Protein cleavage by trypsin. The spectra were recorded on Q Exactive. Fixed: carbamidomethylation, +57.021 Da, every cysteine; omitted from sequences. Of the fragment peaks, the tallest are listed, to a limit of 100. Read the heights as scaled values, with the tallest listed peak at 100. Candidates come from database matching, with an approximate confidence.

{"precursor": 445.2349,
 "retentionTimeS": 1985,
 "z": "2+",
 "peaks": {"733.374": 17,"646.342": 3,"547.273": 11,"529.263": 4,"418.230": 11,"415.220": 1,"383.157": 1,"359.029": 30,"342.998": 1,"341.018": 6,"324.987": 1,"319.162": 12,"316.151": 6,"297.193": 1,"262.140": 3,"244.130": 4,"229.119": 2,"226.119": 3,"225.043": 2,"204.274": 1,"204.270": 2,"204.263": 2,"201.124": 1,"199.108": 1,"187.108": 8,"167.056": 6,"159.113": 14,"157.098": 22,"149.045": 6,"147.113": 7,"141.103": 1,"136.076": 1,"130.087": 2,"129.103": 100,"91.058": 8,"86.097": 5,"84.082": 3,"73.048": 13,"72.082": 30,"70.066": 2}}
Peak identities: 147.113: y1+ | 262.140: y2+ | 319.162: y3+ | 418.230: y4+ | 547.273: y5+ | 646.342: y6+ | 733.374: y7+ | 157.098: b2+ | 244.130: b3+ | 130.087: y1-NH3+ | 529.263: y5-H2O+ | 226.119: b3-H2O+ | 129.103: a2+ | 159.113: int(VS-CO) | 187.108: int(VS) | 201.124: int(VE-CO) | 229.119: int(VE) | 316.151: int(SVE) | 415.220: int(VSVE) | 72.082: immonium V | 84.082: immonium K-NH3
Top hit: GVSVEVGDK
How sure: 0.99
Modified residues: none
Formula: C37H64N10O15
Monoisotopic mass: 888.4553 Da
Error: -0.0 ppm
Intensity explained: 74%